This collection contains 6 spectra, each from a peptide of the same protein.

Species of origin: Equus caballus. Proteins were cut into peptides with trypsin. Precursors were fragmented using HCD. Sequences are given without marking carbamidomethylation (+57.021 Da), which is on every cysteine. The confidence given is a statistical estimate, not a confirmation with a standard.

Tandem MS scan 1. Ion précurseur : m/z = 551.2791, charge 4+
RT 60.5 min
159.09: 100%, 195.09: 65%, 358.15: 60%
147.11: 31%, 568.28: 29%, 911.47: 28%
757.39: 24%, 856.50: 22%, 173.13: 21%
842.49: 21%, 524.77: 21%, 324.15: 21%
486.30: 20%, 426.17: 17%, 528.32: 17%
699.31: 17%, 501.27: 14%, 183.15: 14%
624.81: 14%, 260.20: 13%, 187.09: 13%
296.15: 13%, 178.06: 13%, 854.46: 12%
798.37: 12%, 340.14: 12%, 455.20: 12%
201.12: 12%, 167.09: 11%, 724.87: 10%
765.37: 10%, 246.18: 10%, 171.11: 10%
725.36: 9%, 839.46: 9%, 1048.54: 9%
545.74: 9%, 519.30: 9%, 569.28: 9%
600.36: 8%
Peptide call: GHYPIWSIAEHGPTHCLVK
Probability correct: 99%
Peak labels:
mz,ion
159.09,imm(W)
195.09,b2
358.15,b3
147.11,y1
568.28,b5
911.47,y8
757.39,y6
173.13,int(SI-CO)
524.77,y9^2+
624.81,y11^2+
854.46,y7
340.14,b3-H2O
455.20,b4
201.12,int(SI)
167.09,a2
724.87,y13^2+
246.18,y2
1048.54,y9
519.30,y4

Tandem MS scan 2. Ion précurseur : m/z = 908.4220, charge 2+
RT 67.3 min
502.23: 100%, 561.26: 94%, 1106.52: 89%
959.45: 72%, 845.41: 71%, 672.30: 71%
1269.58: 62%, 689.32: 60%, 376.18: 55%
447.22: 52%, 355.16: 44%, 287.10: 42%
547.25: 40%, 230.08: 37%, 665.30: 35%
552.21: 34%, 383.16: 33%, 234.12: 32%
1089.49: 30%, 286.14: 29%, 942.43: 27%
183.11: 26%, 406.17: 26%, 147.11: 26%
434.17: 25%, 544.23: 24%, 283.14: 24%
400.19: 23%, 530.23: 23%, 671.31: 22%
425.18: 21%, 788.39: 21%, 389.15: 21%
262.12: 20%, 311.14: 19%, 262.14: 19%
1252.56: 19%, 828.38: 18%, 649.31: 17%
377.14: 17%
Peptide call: LGDNFYFNGVQNANDK
Probability correct: 99%
Peak labels:
mz,ion
561.26,y5
1106.52,y10
959.45,y9
845.41,y8
672.30,y6-NH3
1269.58,y11
689.32,y6
376.18,y3
447.22,y4
287.10,int(GDN)
547.25,b5
230.08,int(DN)
383.16,b4-NH3
234.12,int(NF-CO)
1089.49,y10-NH3
286.14,b3
942.43,y9-NH3
147.11,y1
434.17,int(GDNF)
544.23,y5-NH3
283.14,int(FY-CO)
400.19,b4
530.23,b5-NH3
671.31,y6-H2O
425.18,int(NFY)
788.39,y7
262.12,int(NF)
311.14,int(FY)
262.14,y2
1252.56,y11-NH3
828.38,y8-NH3
377.14,int(DNF)

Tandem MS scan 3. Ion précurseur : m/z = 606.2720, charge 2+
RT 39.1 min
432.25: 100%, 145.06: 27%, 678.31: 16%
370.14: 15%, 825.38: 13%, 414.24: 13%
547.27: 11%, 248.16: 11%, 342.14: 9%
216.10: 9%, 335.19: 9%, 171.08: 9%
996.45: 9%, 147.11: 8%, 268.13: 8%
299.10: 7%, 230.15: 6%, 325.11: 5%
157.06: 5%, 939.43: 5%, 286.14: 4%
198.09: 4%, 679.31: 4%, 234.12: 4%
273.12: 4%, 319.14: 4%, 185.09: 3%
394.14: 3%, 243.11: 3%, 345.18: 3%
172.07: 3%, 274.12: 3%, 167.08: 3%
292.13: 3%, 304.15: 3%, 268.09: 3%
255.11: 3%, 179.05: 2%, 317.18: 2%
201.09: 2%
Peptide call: SGAGNFMDPSTK
Probability correct: 99%
Peak labels:
mz,ion
432.25,y4
145.06,b2
678.31,y6
370.14,b5-NH3
825.38,y7
414.24,y4-H2O
547.27,y5
248.16,y2
216.10,b3
335.19,y3
996.45,y9
147.11,y1
268.13,int(PST-H2O)
230.15,y2-H2O
939.43,y8
286.14,int(PST)
198.09,b3-H2O
273.12,b4
319.14,int(GNF)
185.09,int(PS)
394.14,int(FMD)
243.11,int(AGN)
172.07,int(GN)
167.08,int(PS-H2O)
255.11,b4-H2O
317.18,y3-H2O

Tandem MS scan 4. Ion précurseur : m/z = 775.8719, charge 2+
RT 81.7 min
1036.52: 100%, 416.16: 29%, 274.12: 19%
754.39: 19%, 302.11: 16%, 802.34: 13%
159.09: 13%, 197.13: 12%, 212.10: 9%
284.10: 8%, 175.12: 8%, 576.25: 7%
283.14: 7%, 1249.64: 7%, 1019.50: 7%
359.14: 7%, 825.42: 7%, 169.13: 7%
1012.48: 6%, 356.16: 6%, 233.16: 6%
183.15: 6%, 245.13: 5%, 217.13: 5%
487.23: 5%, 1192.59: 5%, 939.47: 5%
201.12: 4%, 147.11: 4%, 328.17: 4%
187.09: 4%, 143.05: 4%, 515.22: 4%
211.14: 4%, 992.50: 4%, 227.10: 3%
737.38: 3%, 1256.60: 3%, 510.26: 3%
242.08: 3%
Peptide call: DWGGVPNAPFYTAR
Probability correct: 99%
Peak labels:
mz,ion
1036.52,y9
416.16,b4
274.12,a2
754.39,y6
302.11,b2
159.09,imm(W)
197.13,int(VP)
212.10,int(PN)
284.10,b2-H2O
175.12,y1
283.14,int(PNA)
1249.64,y12
1019.50,y9-NH3
359.14,b3
825.42,y7
169.13,int(VP-CO)
245.13,int(PF)
217.13,int(PF-CO)
487.23,a5
939.47,y8
515.22,b5
510.26,y4

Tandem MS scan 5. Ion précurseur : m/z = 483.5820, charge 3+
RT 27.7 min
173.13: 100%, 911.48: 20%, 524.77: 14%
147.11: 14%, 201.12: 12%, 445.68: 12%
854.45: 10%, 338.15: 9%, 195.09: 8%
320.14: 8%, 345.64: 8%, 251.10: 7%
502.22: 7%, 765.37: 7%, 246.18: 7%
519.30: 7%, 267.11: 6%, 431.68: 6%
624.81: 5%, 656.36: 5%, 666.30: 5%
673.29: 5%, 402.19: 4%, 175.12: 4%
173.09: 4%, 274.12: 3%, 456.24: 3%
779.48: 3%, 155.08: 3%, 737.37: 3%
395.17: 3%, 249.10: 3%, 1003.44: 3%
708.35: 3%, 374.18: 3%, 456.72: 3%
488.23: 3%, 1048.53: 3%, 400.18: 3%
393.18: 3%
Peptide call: SIAEHGPTHCLVK
Probability correct: 99%
Peak labels:
mz,ion
173.13,a2
911.48,y8
524.77,y9^2+
147.11,y1
201.12,b2
854.45,y7
338.15,int(AEH)
195.09,int(HG)
320.14,int(AEH-H2O)
246.18,y2
519.30,y4
267.11,int(EH)
624.81,y11^2+
656.36,y5
274.12,int(CL)
456.24,y8^2+
155.08,int(GP)
395.17,int(AEHG)
249.10,int(EH-H2O)
708.35,int(PTHCLV)
456.72,b9-H2O^2+
1048.53,y9

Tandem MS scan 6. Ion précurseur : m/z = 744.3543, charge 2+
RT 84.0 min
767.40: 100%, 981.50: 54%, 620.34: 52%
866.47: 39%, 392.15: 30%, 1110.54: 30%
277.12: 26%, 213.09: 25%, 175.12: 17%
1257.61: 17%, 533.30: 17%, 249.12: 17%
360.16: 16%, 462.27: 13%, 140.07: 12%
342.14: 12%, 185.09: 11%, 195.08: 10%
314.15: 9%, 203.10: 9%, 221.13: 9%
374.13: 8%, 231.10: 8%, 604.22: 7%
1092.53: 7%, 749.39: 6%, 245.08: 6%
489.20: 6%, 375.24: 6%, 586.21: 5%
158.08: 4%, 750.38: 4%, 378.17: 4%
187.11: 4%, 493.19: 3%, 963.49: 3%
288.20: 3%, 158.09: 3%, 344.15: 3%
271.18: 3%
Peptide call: ETFEDVFSASSLR
Probability correct: 99%
Peak labels:
mz,ion
767.40,y7
981.50,y9
620.34,y6
866.47,y8
392.15,int(FED)
1110.54,y10
277.12,int(FE)
213.09,b2-H2O
175.12,y1
1257.61,y11
533.30,y5
249.12,int(TF)
360.16,b3-H2O
462.27,y4
203.10,a2
221.13,int(TF-CO)
374.13,int(FED-H2O)
231.10,b2
604.22,b5-H2O
1092.53,y10-H2O
749.39,y7-H2O
245.08,int(ED)
489.20,b4-H2O
375.24,y3
750.38,y7-NH3
378.17,b3
493.19,int(TFED)
963.49,y9-H2O
288.20,y2
158.09,y1-NH3
344.15,int(EDV)
271.18,y2-NH3

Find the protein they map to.
Tartrate-resistant acid phosphatase type 5 (ACP5, F6WFF6).

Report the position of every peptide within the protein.
DWGGVPNAPFYTAR (33-46), LGDNFYFNGVQNANDK (69-84), ETFEDVFSASSLR (88-100), GHYPIWSIAEHGPTHCLVK (204-222), SIAEHGPTHCLVK (210-222), SGAGNFMDPSTK (258-269).

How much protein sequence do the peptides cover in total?
22%, that is 74 of 335 residues.